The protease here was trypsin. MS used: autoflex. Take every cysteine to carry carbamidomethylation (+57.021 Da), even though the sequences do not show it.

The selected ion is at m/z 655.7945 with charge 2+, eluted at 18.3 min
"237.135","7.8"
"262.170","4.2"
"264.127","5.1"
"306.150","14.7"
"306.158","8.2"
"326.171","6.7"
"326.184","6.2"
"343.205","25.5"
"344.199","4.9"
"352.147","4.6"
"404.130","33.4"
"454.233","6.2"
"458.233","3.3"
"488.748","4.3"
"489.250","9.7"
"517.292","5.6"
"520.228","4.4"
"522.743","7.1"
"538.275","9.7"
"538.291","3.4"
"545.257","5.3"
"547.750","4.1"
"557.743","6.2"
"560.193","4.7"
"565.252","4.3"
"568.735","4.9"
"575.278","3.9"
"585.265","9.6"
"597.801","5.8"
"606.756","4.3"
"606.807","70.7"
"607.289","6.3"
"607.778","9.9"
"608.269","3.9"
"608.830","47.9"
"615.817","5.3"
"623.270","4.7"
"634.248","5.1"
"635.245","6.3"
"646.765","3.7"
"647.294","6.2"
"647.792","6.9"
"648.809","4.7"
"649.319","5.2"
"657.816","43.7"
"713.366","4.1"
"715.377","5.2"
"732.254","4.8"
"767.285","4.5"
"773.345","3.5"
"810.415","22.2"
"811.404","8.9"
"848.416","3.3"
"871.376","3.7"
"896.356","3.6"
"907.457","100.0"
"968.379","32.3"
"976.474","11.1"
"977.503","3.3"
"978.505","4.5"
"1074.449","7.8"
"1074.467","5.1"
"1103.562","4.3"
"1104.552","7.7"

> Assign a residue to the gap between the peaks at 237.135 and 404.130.
Measured gap 166.995 versus residue mass 166.998: a match to serine (S) with phosphorylation.

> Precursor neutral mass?
A neutral mass of 1309.574 Da follows from (m/z − 1.00728) × 2.

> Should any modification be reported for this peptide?
Yes. To be listed: phosphorylation on S3.

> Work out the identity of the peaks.
y3 +PAR 343.205 | y4 +D 458.233 | y7 +PSA 713.366 | y8 +P 810.415 | y9 +P 907.457 | y9++ 454.233 | y10 +S[Phospho] 1074.467 | b2 +HV 237.135 | b3 +S[Phospho] 404.130 | b9 968.379 | b11++ +PA 568.735 | y3-NH3 326.184 | y10-H3PO4 976.474 | y10-H3PO4++ 488.748 | y11-H3PO4++ 538.275 | b3-H3PO4 306.158 | prec-H3PO4++ 606.807 | prec-NH3++ 647.294 | prec-NH3++ 13C 647.792

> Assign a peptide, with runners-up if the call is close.
HVS[Phospho]PPPSADPAR
Certainty: very strong